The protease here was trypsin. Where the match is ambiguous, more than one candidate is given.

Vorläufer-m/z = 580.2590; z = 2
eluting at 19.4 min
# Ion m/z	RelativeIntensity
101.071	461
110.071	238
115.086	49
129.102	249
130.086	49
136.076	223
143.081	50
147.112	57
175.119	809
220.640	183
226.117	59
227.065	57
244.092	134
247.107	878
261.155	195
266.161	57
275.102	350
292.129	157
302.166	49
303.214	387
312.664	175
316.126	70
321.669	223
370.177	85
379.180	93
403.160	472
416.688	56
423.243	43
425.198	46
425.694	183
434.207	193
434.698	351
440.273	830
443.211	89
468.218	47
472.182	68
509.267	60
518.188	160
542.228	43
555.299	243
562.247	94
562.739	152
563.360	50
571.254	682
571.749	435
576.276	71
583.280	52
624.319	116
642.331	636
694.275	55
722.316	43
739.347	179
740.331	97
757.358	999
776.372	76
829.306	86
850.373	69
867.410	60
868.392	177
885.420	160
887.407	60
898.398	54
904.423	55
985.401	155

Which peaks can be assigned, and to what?
175.119 → y1+
303.214 → y2+
440.273 → y3+
555.299 → y4+
642.331 → y5+
321.669 → y5++
757.358 → y6+
379.180 → y6++
885.420 → y7+
443.211 → y7++
275.102 → b2+
403.160 → b3+
518.188 → b4+
985.401 → b8+
423.243 → y3-NH3+
624.319 → y5-H2O+
312.664 → y5-H2O++
739.347 → y6-H2O+
740.331 → y6-NH3+
370.177 → y6-H2O++
867.410 → y7-H2O+
868.392 → y7-NH3+
434.207 → y7-H2O++
434.698 → y7-NH3++
247.107 → a2+
571.254 → p-H2O++
571.749 → p-NH3++
244.092 → int(QD)
266.161 → int(HK)
292.129 → int(YQ)
468.218 → int(SDHK)
101.071 → imm. Q
110.071 → imm. H
136.076 → imm. Y

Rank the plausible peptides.
#1 (-17.03)-QYQDSDHKR (0.99)

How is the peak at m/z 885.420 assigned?
The identity of the m/z 885.420 peak is y7+: the last 7 residues (QDSDHKR), charge 1+.